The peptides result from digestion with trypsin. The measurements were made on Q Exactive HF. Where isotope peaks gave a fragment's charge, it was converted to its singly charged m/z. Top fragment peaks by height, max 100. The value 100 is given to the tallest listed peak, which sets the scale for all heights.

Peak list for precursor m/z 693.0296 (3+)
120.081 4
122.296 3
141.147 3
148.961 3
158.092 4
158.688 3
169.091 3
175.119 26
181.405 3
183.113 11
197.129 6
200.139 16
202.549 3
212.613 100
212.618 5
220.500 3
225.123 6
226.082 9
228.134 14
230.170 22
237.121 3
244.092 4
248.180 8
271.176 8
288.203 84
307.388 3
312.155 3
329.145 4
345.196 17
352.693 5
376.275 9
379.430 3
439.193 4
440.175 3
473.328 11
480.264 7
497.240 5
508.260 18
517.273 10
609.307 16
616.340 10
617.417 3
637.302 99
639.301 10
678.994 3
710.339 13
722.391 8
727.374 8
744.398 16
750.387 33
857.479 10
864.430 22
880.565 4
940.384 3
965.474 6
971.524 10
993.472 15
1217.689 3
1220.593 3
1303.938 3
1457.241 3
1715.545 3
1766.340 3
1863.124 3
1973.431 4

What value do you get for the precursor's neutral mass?
2076.067 Da, which is the difference m/z − 1.00728 multiplied by 3.

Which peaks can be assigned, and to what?
b3: 637.302
y2: 288.203
b4: 750.387
y1: 175.119
tag ion: 230.170
b5: 864.430
b2: 508.260
b1: 345.196
a3: 609.307
int IN-CO: 200.139
y6: 744.398
b6: 993.472
int IN: 228.134
y5: 616.340
y4: 517.273
y7: 857.479
y8: 971.524
int NE-H2O: 226.082
a4: 722.391
y2-NH3: 271.176
y6-NH3: 727.374
a2: 480.264
a6: 965.474
int NE: 244.092
y1-NH3: 158.092
int VND: 329.145
b8: 1220.593

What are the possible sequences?
[+229.1629]-DYEINELNIQVNDLR (99%)

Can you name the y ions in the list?
y1, y2, y4, y5, y6, y7 and y8.

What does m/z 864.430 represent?
The identity of the m/z 864.430 peak is b5: the first 5 residues (DYEIN), charge 1+.

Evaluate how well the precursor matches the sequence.
The theoretical m/z is 693.0303, which gives an error of -1.0 ppm.

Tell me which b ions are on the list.
b1, b2, b3, b4, b5, b6 and b8.